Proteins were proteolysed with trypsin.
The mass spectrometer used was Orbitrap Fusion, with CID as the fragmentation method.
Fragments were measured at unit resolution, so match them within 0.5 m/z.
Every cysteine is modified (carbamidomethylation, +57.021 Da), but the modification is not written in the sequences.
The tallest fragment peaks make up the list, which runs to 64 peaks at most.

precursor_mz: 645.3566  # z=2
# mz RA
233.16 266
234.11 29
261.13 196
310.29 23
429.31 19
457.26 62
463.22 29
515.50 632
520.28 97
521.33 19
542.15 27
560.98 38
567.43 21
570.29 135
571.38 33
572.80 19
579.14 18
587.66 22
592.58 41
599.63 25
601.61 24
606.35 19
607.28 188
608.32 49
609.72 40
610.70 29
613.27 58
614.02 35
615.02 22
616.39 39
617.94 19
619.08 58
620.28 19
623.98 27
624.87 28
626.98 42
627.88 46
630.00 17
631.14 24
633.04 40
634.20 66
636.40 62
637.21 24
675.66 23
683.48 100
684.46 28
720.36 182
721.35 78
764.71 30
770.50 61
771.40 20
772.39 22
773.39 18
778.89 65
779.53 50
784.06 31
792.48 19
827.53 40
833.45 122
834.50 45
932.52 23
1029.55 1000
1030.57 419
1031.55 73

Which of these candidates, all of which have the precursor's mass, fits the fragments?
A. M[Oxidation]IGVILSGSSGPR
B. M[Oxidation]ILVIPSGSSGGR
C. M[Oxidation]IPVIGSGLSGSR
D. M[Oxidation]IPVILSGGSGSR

Best fit: D

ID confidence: confident, 99%
Annotation:
- a(2), 233.16
- b(2), 261.13
- b(4), 457.26
- y(5), 463.22
- y(11)^2, 515.50
- y(6), 520.28
- y(6) 13C, 521.33
- b(5), 570.29
- b(5) 13C, 571.38
- y(7), 607.28
- y(7) 13C, 608.32
- b(6), 683.48
- b(6) 13C, 684.46
- y(8), 720.36
- y(8) 13C, 721.35
- b(7), 770.50
- b(7) 13C, 771.40
- b(8), 827.53
- y(9), 833.45
- y(9) 13C, 834.50
- y(10), 932.52
- y(11), 1029.55
- y(11) 13C, 1030.57